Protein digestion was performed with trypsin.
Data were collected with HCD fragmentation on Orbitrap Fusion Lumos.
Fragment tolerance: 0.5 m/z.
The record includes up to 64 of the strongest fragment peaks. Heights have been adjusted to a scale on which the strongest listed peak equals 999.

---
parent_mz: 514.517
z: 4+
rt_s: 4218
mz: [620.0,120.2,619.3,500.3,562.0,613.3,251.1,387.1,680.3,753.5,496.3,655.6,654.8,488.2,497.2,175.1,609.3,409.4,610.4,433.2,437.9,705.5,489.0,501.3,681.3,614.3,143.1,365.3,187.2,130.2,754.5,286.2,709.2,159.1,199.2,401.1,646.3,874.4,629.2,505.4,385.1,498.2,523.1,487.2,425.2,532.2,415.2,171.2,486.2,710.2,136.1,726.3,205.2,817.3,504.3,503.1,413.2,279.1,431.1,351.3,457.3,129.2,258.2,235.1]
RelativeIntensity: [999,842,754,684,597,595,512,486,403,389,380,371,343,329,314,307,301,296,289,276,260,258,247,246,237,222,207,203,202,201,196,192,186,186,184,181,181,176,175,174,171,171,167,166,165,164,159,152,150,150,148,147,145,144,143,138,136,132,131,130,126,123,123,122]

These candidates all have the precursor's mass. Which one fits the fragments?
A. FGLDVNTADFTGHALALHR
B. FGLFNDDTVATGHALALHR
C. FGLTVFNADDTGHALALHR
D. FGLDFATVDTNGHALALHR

A, peptide FGLDVNTADFTGHALALHR. Match counts for b and y ions: 19 for A, 12 for B, 11 for C and 11 for D.

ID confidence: confident, 99%
Explained peaks: 175.1 [y1] | 425.2 [y3] | 496.3 [y4] | 609.3 [y5] | 680.3 [y6] | 817.3 [y7] | 409.4 [y7 2+] | 874.4 [y8] | 437.9 [y8 2+] | 488.2 [y9 2+] | 562.0 [y10 2+] | 619.3 [y11 2+] | 654.8 [y12 2+] | 705.5 [y13 2+] | 433.2 [b4] | 532.2 [b5] | 646.3 [b6] | 620.0 [b12 2+] | 415.2 [b4-H2O] | 504.3 [a5] | 120.2 [Imm-F]